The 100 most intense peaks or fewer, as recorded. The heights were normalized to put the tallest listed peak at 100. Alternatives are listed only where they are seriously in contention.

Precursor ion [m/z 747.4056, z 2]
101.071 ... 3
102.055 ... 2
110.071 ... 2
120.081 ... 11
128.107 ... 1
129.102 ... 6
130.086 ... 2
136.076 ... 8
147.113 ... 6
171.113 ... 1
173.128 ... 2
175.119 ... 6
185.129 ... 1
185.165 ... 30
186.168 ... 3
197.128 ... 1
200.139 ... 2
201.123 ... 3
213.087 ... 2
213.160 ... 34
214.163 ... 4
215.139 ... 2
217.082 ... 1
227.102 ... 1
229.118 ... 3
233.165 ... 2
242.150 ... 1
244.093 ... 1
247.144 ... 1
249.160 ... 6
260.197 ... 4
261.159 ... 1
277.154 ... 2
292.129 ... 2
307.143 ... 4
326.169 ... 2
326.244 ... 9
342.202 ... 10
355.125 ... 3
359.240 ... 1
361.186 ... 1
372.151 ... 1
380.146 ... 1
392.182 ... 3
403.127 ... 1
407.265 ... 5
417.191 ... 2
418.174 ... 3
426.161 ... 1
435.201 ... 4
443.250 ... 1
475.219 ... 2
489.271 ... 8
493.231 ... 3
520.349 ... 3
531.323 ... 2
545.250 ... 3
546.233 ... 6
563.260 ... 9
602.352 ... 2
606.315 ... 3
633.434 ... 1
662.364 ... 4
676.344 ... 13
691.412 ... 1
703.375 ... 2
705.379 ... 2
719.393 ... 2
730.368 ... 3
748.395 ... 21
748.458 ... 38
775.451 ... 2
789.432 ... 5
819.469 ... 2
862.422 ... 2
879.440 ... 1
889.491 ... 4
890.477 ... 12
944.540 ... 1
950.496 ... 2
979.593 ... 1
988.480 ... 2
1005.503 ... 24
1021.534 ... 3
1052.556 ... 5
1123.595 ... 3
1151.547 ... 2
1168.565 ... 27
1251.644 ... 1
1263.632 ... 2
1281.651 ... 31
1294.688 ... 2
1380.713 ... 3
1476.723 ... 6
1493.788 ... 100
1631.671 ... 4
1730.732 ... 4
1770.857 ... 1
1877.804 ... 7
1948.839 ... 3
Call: IVLYDTLIQQC(cam)K [very strong, 99%]
Chemical formula: C67H112N16O20S
Monoisotopic mass: 1492.7960 Da
Precursor mass error: +0.5 ppm
Matched intensity: 47%
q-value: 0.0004
Precursor neutral mass: 1492.797 Da
Order not fixed by the main ion series: none
Identified fragments:
* 101.071 = imm. Q
* 129.102 = y1-H2O
* 130.086 = y1-NH3
* 136.076 = imm. Y
* 147.113 = y1
* 185.165 = a2
* 186.168 = a2 13C
* 197.128 = int(TL-H2O)
* 213.160 = b2
* 214.163 = b2 13C
* 215.139 = int(TL)
* 217.082 = int(DT)
* 242.150 = int(IQ)
* 249.160 = int(LY-CO)
* 277.154 = int(LY)
* 307.143 = y2
* 326.244 = b3
* 380.146 = int(YDT)
* 392.182 = int(LYD)
* 417.191 = y3-H2O
* 418.174 = y3-NH3
* 435.201 = y3
* 443.250 = int(DTLI)
* 493.231 = int(LYDT)
* 545.250 = y4-H2O
* 546.233 = y4-NH3
* 563.260 = y4
* 676.344 = y5
* 705.379 = b6
* 789.432 = y6
* 890.477 = y7
* 988.480 = y8-NH3
* 1005.503 = y8
* 1151.547 = y9-NH3
* 1168.565 = y9
* 1263.632 = y10-H2O
* 1281.651 = y10
* 1380.713 = y11

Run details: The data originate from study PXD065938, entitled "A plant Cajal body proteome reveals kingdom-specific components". In terms of species, the sample is from Nicotiana benthamiana. The study isolates plant Cajal bodies from Nicotiana benthamiana leaves by fluorescence-activated nuclei and particle sorting of coilin-GFP-labelled particles and profiles them by label-free proteomics against nuclear input and negative-control samples. TurboID proximity labelling with Cajal body proteins as baits, against free TurboID, complements the isolated proteome. The deposited runs are search-engine peak list partitions, each pooling spectra from all samples of one experiment. Sample details: material: leaf nuclear fractions and isolated Cajal bodies; extract: fluorescence-activated sorted nuclei and particles, crosslink reversed; method: label-free, Orbitrap Exploris 480, top20 HCD; pooled peak list. Cleavage enzyme: trypsin. Peaks come from MaxQuant's processed lists, in which most multiply charged fragments are given as 1+.